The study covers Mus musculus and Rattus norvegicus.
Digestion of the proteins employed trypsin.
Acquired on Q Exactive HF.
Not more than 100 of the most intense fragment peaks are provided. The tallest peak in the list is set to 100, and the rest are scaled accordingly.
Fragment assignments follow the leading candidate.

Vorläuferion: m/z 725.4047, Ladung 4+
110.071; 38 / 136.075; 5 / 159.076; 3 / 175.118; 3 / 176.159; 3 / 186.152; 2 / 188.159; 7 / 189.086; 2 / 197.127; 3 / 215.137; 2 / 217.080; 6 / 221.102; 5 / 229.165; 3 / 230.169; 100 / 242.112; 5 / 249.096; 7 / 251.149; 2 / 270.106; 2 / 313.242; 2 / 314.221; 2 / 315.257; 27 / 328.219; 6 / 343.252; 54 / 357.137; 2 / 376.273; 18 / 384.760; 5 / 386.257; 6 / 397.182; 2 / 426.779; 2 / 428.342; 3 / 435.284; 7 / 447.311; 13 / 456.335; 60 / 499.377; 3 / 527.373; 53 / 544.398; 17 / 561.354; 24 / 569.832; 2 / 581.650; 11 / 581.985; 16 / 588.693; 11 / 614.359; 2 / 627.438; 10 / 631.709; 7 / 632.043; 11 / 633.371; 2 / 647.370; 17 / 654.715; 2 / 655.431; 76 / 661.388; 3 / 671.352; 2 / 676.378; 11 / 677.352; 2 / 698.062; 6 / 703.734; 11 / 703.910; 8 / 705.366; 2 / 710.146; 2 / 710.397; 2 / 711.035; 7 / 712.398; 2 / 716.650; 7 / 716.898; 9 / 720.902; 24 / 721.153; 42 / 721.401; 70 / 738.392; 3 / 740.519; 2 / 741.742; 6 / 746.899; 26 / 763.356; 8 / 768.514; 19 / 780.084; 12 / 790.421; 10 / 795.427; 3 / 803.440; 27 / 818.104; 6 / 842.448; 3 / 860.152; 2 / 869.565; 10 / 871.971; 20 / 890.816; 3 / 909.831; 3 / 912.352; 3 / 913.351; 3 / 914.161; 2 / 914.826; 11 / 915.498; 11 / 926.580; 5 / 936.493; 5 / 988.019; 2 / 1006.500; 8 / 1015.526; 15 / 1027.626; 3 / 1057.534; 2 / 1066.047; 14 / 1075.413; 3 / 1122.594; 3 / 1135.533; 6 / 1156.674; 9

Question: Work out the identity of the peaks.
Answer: 376.273 -> y1+, 447.311 -> y2+, 561.354 -> y3+, 676.378 -> y4+, 790.421 -> y5+, 1006.500 -> y7+, 1135.533 -> y8+, 746.899 -> y9++, 803.440 -> y10++, 871.971 -> y11++, 581.650 -> y11+++, 936.493 -> y12++, 1015.526 -> y14++, 677.352 -> y14+++, 1066.047 -> y15++, 711.035 -> y15+++, 1122.594 -> y16++, 343.252 -> b1+, 456.335 -> b2+, 527.373 -> b3+, 655.431 -> b4+, 768.514 -> b5+, 869.565 -> b6+, 926.580 -> b7+, 1027.626 -> b8+, 1156.674 -> b9+, 647.370 -> b10++, 703.910 -> b11++, 588.693 -> b12+++, 631.709 -> b13+++, 703.734 -> b15+++, 741.742 -> b16+++, 780.084 -> b17+++, 818.104 -> b18+++, 738.392 -> y9-NH3++, 1057.534 -> y15-NH3++, 315.257 -> a1+, 428.342 -> a2+, 499.377 -> a3+, 627.438 -> a4+, 740.519 -> a5+, 720.902 -> p-H2O++++, 721.153 -> p-NH3++++, 159.076 -> internal TG, 189.086 -> internal ES-CO, 197.127 -> internal IT-H2O, 215.137 -> internal IT, 217.080 -> internal ES, 251.149 -> internal HL, 110.071 -> immonium H, 230.169 -> intact tag, 581.985 -> y11+++ 13C, 632.043 -> b13+++ 13C, 721.401 -> p-NH3++++ 13C

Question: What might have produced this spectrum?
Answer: (tmt)-ILAQITGTEHLK(tmt)ESENDNAK(tmt)
ID confidence: very high

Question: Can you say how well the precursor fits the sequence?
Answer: m/z calculated: 725.4089. Resulting error: -5.9 ppm.

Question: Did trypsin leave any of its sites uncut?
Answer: 1 missed, following K12.

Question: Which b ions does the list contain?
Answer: b1, b2, b3, b4, b5, b6, b7, b8, b9, b10, b11, b12, b13, b15, b16, b17 and b18.